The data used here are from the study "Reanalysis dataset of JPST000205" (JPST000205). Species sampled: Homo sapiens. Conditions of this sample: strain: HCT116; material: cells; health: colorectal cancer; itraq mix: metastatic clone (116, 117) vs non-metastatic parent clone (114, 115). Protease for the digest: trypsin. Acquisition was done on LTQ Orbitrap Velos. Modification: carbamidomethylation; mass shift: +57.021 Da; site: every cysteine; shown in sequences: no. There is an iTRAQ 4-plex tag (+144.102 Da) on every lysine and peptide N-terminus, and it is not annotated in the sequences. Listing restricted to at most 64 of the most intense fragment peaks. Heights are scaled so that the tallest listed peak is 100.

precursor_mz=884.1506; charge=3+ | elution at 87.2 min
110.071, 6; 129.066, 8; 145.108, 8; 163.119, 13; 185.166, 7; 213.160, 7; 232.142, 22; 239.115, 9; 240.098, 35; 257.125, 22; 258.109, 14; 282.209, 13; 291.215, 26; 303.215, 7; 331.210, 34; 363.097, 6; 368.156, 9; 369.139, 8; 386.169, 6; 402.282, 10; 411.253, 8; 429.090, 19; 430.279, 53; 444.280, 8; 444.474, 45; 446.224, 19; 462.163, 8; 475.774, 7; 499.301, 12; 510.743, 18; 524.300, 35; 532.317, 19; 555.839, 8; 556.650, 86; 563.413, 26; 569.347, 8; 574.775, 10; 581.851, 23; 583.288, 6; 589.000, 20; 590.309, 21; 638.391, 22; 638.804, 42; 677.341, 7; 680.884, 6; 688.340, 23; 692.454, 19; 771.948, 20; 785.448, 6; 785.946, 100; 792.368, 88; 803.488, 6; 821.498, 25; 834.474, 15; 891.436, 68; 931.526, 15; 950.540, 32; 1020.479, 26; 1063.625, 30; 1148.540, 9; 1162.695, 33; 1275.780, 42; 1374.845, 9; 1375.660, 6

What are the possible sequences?
SVVCSDVEQQVIVIEEEKK
Est. probability: 99%

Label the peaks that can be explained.
792.368,b6
891.436,b7
430.279,b3
1275.780,y8
240.098,internal-EQ-H2O
331.210,b2
1162.695,y7
950.540,y5
1063.625,y6
563.413,y2
1020.479,b8
291.215,y1
821.498,y4
581.851,y7²⁺
638.391,y8²⁺
257.125,internal-QQ
232.142,b1
590.309,b4
532.317,y6²⁺
692.454,y3
258.109,internal-EQ
282.209,y2²⁺
402.282,a3
1374.845,y9
368.156,internal-EQQ-H2O
1148.540,b9
411.253,y4²⁺
462.163,internal-VCSD
213.160,internal-VI
475.774,y5²⁺
677.341,b5
185.166,internal-VI-CO
303.215,a2
386.169,internal-EQQ
1375.660,b11
363.097,internal-CSD
803.488,y4-H2O

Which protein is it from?
Probable ATP-dependent RNA helicase DDX46 (DDX46, Q7L014), residues 587 to 605.

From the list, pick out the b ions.
b1, b2, b3, b4, b5, b6, b7, b8, b9 and b11.

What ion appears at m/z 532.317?
That's y6²⁺ at m/z 532.317, in other words the last 6 residues (IEEEKK), charge 2+.